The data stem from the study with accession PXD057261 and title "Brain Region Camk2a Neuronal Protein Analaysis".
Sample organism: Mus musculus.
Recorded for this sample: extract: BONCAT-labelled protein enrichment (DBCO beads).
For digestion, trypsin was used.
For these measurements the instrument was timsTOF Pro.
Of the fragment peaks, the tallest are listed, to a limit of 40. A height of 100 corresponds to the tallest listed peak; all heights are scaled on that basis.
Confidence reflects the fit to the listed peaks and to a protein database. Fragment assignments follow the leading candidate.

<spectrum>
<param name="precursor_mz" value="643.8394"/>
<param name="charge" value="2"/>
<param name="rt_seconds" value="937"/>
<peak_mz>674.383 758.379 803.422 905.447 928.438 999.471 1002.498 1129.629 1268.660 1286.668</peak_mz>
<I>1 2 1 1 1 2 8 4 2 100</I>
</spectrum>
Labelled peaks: y6 (674.383); y7 (803.422); b8 (928.438); b9 (999.471); y10 (1129.629); precursor (1286.668)
Proposed peptide: (fo)-EGRLEESVALR
Estimated probability: 0.35
Runners-up: none found